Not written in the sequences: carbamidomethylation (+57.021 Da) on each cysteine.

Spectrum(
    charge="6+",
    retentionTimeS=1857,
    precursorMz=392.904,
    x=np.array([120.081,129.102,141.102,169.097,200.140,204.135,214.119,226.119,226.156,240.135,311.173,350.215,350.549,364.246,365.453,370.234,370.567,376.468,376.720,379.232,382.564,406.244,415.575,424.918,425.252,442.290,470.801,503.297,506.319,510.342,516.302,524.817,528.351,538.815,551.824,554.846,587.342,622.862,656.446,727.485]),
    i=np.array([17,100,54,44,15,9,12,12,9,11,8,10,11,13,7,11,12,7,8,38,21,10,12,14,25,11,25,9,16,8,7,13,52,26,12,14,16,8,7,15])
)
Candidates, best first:
  APPQAKAAAKPAAAPAGGVAKPKVGK, probability 90%
PTMs: none; Elemental formula: C106H182N32O28; Monoisotopic mass: 2351.3801 Da; Backbone bonds with an ion: 12 of 25; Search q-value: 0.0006; Peptide ends: one end was not made by the enzyme
Explained peaks: 129.10 (y1-H2O+), 141.10 (a2+), 169.10 (b2+), 200.14 (int(AK)), 204.14 (y2+), 214.12 (int(AAA)), 226.12 (int(PQ)), 226.16 (int(KP)), 240.14 (int(PAA)), 311.17 (int(PAAA)), 364.25 (y7++), 370.23 (y12+++), 370.57 (y12+++ M+1), 415.58 (b14+++), 425.25 (int(PQAK)), 442.29 (y9++), 470.80 (y10++), 506.32 (y11++), 516.30 (b11++), 528.35 (y5+), 551.82 (b12++), 554.85 (y12++), 587.34 (b13++), 622.86 (b14++), 656.45 (y6+), 727.49 (y7+)

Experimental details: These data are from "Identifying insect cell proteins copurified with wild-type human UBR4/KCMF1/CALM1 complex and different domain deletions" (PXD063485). The analysed material came from Trichoplusia ni. Conditions of this sample: strain: High Five cells; material: purified recombinant human UBR4/KCMF1/CALM1 complex with copurified insect proteins; extract: HisTrap affinity and size-exclusion purification. Proteins were subjected to digestion with Asp-N. Spectra from Orbitrap Exploris 480, fragmentation method HCD.